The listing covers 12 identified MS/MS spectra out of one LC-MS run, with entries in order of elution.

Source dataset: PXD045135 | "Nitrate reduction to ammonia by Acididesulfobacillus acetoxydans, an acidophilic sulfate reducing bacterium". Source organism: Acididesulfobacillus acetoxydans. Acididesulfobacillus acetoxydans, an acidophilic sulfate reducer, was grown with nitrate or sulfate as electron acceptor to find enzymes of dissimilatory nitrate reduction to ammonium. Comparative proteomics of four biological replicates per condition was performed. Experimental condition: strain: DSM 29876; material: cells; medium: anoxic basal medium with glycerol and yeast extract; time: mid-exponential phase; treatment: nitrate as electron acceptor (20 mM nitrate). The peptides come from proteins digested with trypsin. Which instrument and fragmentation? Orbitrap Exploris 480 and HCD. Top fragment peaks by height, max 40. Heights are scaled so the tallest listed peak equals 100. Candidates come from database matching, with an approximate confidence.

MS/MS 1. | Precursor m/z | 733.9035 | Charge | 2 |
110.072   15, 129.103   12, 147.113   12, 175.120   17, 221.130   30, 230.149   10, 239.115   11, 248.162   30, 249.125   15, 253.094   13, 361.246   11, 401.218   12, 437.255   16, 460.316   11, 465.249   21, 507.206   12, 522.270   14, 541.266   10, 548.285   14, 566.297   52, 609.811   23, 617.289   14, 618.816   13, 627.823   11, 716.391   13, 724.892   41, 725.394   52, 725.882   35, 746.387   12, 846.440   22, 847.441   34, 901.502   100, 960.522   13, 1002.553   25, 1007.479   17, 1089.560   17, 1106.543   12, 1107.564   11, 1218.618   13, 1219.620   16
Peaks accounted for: y1 = 147.113, y2 = 248.162, y3 = 361.246, y4 = 460.316, y9 = 901.502, y10 = 1002.553, y12^2 = 627.823, b4 = 465.249, b5 = 566.297, b10 = 1007.479, b11 = 1106.543, y1-18 = 129.103, y2-18 = 230.149, y12-18^2 = 618.816, b5-18 = 548.285, a4 = 437.255, p-18^2 = 724.892, p-17^2 = 725.394, internal-HT = 239.115, internal-DH = 253.094, internal-PGSAEV = 541.266, immonium H = 110.072
What it could be:
- VLDHTPGSAEVLTK - high

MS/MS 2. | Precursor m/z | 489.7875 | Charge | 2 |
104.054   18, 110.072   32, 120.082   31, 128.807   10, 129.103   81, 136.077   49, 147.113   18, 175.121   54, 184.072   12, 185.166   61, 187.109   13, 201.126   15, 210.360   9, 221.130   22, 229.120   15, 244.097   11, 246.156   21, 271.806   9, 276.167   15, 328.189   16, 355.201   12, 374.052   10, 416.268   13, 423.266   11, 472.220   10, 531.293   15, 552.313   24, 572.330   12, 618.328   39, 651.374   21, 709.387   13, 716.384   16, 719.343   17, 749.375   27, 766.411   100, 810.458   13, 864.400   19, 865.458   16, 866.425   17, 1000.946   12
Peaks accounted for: y1 = 175.121, y2 = 276.167, y4 = 552.313, y5 = 651.374, y6 = 766.411, b3 = 328.189, y6-17 = 749.375, a2 = 185.166, immonium Y = 136.077
What it could be:
- IVDVIYTR - high

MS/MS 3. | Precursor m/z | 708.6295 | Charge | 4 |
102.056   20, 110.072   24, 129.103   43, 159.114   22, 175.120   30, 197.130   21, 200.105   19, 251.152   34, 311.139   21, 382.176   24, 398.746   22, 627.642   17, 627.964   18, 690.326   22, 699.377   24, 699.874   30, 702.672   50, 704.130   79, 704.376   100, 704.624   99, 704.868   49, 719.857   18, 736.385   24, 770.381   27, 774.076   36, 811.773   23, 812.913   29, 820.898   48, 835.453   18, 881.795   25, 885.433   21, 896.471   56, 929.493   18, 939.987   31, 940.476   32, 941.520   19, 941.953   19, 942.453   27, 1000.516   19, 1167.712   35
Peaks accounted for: y1 = 175.120, y15^2 = 896.471, y16^2 = 939.987, y19^3 = 736.385, y20^3 = 774.076, y21^3 = 811.773, y22^3 = 835.453, b2 = 200.105, b3-17 = 311.139, b4-17 = 382.176, p-18^4 = 704.130, p-17^4 = 704.376, immonium E = 102.056, immonium H = 110.072, p-17^4 M+1 = 704.624
What it could be:
- QAQALLAEKSPAEKTQAEDHFLHLR - fairly high

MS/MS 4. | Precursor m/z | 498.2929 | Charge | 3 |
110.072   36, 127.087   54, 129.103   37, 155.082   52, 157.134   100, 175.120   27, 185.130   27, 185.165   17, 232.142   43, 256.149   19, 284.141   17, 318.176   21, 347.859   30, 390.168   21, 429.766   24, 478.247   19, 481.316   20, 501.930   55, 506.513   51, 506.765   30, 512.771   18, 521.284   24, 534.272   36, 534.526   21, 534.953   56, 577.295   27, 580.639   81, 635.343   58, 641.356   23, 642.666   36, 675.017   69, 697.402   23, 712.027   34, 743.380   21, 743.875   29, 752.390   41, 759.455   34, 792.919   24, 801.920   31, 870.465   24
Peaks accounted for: y5 = 635.343, y5^2 = 318.176, y11^2 = 697.402, b6 = 759.455, b7^2 = 429.766, y1-18 = 129.103, a2 = 185.165
What it could be:
- VLDRFKVPYEVK - fairly high

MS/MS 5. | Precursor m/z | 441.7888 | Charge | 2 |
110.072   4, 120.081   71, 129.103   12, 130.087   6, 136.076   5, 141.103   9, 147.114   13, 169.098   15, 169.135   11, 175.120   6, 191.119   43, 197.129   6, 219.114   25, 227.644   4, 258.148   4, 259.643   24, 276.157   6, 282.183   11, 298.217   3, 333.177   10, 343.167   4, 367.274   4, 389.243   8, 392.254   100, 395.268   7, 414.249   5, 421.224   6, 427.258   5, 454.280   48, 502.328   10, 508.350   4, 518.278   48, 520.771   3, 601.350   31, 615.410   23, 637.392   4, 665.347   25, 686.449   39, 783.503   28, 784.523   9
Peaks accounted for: y1 = 147.114, y2 = 276.157, y3 = 389.243, y4 = 502.328, y5 = 615.410, y6 = 686.449, y7 = 783.503, y7^2 = 392.254, b2 = 197.129, y1-18 = 129.103, y1-17 = 130.087, y2-18 = 258.148, a2 = 169.135, internal-PAL = 282.183, internal-ALI = 298.217, internal-PALI = 395.268, internal-PALIL = 508.350, internal-PALILE = 637.392
What it could be:
- VPALILEK - high

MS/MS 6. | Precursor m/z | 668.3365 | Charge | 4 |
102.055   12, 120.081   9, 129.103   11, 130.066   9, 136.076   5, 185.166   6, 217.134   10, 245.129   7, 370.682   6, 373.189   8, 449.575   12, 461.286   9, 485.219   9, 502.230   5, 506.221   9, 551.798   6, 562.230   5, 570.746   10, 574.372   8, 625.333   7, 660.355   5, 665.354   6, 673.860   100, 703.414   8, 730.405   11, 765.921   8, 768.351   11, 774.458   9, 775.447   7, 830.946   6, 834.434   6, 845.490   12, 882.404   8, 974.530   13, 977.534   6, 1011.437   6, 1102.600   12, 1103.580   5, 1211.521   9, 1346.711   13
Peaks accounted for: y4 = 461.286, y5 = 574.372, y6 = 703.414, y7 = 774.458, y8 = 845.490, y9 = 974.530, y10 = 1102.600, y10^2 = 551.798, y11^2 = 625.333, y12 = 1346.711, y12^2 = 673.860, y12^3 = 449.575, y13^2 = 730.405, y14^2 = 765.921, b4 = 485.219, b6 = 768.351, b7 = 882.404, b8 = 1011.437, b8^2 = 506.221, b9^2 = 570.746, b10 = 1211.521, y1-18 = 129.103, y12-17^2 = 665.354, b9-17^2 = 562.230, internal-PF-28 = 217.134, internal-PF = 245.129, internal-PFQ = 373.189, internal-PFQE = 502.230, immonium E = 102.055, immonium F = 120.081
What it could be:
- M[+15.9949]VHTPWNEEAIPFQEAAEIGTRK - high

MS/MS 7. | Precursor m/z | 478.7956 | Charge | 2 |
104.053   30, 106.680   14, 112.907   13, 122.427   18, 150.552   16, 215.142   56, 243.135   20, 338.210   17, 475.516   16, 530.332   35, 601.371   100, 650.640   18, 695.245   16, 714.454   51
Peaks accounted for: y4 = 530.332, y5 = 601.371, y6 = 714.454, b2 = 243.135, b3-18 = 338.210, a2 = 215.142
What it could be:
- EILAELLR - fairly high

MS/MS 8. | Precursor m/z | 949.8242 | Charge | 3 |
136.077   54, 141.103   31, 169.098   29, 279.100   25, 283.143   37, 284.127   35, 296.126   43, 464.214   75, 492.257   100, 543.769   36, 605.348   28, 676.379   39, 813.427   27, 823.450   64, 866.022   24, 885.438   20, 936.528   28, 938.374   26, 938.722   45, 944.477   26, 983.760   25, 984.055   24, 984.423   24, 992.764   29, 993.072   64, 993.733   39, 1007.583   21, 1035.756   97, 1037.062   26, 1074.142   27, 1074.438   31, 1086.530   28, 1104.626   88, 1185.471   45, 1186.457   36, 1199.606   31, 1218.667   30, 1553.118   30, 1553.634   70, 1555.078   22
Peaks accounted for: y4 = 492.257, y5 = 605.348, y6 = 676.379, y7 = 823.450, y8 = 936.528, y9 = 1007.583, y10 = 1104.626, y11 = 1218.667, b7 = 813.427, b10 = 1086.530, b10^2 = 543.769, b11 = 1199.606, internal-NPA = 283.143, immonium Y = 136.077
What it could be:
- NVRDTQVGDTITEAENPALFALPGYR - fairly high

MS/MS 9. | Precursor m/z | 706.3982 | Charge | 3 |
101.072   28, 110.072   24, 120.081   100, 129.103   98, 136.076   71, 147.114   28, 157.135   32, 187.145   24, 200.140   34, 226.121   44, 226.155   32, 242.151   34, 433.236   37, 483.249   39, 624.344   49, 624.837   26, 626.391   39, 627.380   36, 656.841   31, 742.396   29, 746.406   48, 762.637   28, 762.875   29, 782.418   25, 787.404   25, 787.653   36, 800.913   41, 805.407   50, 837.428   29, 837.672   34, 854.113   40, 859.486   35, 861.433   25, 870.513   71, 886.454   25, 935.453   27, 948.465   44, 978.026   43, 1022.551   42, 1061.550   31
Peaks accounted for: y1 = 147.114, y4 = 433.236, y7 = 746.406, y8 = 859.486, y9 = 1022.551, y11^2 = 624.344, b6 = 626.391, b8 = 870.513, y1-18 = 129.103, y14-17^2 = 787.404, immonium Q = 101.072, immonium F = 120.081, immonium Y = 136.076
What it could be:
- VKLDAVPFPQYLDVVTQGK - fairly high

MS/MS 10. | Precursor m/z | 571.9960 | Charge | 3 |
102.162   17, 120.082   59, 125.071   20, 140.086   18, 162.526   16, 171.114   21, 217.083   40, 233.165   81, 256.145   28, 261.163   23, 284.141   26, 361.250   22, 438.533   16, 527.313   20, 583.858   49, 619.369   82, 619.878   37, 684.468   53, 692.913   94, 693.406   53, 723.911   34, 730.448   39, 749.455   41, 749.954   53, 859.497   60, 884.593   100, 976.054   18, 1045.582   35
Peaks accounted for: y9^2 = 527.313, y10^2 = 583.858, y11^2 = 619.369, y12^2 = 692.913, y13^2 = 749.455, b2 = 217.083, immonium F = 120.082, y13^2 M+1 = 749.954
What it could be:
- TDLFALLARLPEAQR - fairly high

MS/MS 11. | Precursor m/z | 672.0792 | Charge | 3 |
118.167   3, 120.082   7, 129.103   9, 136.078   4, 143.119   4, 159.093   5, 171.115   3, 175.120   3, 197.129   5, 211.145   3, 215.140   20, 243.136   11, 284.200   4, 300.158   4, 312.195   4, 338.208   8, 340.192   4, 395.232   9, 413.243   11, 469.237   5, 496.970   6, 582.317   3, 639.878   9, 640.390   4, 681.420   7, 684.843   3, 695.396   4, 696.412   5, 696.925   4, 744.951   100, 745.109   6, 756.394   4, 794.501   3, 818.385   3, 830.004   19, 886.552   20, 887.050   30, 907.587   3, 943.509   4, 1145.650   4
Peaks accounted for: y1 = 175.120, y6 = 681.420, y7 = 794.501, y8 = 907.587, y11^2 = 639.878, y13^2 = 744.951, y15^2 = 830.004, y16^2 = 886.552, b2 = 243.136, b4 = 413.243, b3-18 = 338.208, b4-18 = 395.232, a2 = 215.140, internal-LG-28 = 143.119, internal-LG = 171.115, internal-PV = 197.129, internal-IP = 211.145, internal-ILG = 284.200, internal-PLEEI = 582.317, internal-PLEEII = 695.396, y16^2 M+1 = 887.050
What it could be:
- EILGIPLEEIIIPVRPGR - high

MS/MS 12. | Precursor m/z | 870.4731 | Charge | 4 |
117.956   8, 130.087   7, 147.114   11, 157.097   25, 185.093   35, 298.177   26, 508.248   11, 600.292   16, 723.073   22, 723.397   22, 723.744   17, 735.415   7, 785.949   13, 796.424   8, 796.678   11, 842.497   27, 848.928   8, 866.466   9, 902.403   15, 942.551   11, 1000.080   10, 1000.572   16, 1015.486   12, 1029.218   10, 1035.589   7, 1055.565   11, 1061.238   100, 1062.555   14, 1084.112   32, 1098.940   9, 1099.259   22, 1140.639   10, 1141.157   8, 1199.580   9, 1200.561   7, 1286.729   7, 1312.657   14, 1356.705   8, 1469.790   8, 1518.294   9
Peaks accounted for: y1 = 147.114, y13^2 = 735.415, y14^2 = 785.949, y15^2 = 842.497, y17^2 = 942.551, y18^2 = 1000.080, y19^2 = 1035.589, y20^2 = 1084.112, y20^3 = 723.073, y21^2 = 1140.639, y29^3 = 1061.238, y30^3 = 1098.940, b2 = 185.093, b3 = 298.177, b11 = 1199.580, b11^2 = 600.292, b12 = 1312.657, b16^2 = 848.928, y1-17 = 130.087, y27-17^2 = 1469.790, a2 = 157.097
What it could be:
- SPLPEAGRFEDIPADTVLTAIGEQVDRELLVK - fairly high